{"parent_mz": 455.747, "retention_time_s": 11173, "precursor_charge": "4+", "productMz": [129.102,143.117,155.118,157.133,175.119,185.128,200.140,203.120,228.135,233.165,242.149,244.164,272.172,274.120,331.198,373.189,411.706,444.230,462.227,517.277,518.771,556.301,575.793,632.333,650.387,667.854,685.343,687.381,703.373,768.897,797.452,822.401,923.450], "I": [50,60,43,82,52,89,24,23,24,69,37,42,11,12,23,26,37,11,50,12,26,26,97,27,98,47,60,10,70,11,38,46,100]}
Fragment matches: 175.119 [y1 +R]; 556.301 [y4 +MLH]; 685.343 [y5 +E]; 822.401 [y6 +H]; 411.706 [y6 2+]; 923.450 [y7 +T]; 462.227 [y7 2+]; 518.771 [y8 2+ +I]; 575.793 [y9 2+ +N]; 632.333 [y10 2+ +L]; 667.854 [y11 2+ +A]; 703.373 [y12 2+ +A]; 768.897 [y13 2+ +M]; 185.128 [b2 +IA]; 157.133 [a2]; 200.140 [LN-CO internal]; 228.135 [LN internal]; 274.120 [MAA internal]; 373.189 [AVMA internal]
Candidates: {"IAVMAALNITHEMLHR": 0.99}
Mods: none
Formula: C79H134N24O21S2
Bond coverage: 12 of 15
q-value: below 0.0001
Protein: Cell division protein ZapA (PP_5202, Q88CH9)
Protein positions: 54-69

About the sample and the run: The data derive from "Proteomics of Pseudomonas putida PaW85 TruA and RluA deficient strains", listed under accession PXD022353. Sample from Pseudomonas putida KT2440. Recorded for this sample: strain: PaW85 (KT2440 isogenic); material: whole cells; genotype: wild type; medium: M9 glucose + casamino acids; time: mid-log phase. The peptides come from proteins digested with trypsin. Acquired on LTQ Orbitrap XL.